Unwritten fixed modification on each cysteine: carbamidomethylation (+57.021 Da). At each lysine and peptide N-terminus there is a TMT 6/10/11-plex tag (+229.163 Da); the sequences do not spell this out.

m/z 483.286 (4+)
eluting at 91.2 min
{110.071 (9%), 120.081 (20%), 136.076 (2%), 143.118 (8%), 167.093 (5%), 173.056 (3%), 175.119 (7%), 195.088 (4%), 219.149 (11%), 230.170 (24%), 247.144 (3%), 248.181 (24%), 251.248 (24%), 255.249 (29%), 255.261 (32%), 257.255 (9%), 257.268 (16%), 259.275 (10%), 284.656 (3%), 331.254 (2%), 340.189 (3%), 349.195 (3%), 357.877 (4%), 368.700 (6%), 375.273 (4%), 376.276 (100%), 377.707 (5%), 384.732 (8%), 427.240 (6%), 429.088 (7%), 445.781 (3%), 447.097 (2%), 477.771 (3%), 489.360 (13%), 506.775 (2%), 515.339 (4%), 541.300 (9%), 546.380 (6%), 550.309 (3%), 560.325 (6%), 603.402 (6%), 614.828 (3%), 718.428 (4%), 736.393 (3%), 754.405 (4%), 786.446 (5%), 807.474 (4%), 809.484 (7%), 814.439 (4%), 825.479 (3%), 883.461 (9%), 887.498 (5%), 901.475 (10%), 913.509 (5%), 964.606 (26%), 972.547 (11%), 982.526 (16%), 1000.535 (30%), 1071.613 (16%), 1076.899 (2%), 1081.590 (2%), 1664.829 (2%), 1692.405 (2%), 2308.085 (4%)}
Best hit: VFGHGSVSVLDGGLK
Estimated confidence: 0.99
PTMs: only the fixed ones
Calculated mass: 1929.1089 Da
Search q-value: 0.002
Order taken from the database: V1-S6
Ions assigned:
m/z 110.071: Imm-H
m/z 120.081: Imm-F
m/z 230.170: cleaved tag
m/z 376.276: y1
m/z 489.360: y2
m/z 541.300: b9-H2O++
m/z 546.380: y3
m/z 550.309: b9++
m/z 603.402: y4
m/z 718.428: y5
m/z 786.446: a6
m/z 814.439: b6
m/z 913.509: b7
m/z 972.547: a8
m/z 982.526: b8-H2O
m/z 1000.535: b8
m/z 1081.590: b9-H2O

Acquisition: The sample was prepared from Cyprinodon variegatus. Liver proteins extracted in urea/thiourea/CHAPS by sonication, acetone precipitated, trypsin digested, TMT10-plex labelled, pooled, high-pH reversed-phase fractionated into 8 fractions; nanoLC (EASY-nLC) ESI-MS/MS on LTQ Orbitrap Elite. The sample: run type: fraction series; material: liver; sex: male; TMT mix: 5 ethinyl estradiol 100 ng/L pools and 5 solvent control (DMSO) pools; time: 7 days exposure. For digestion, trypsin was used. Recorded on LTQ Orbitrap Elite.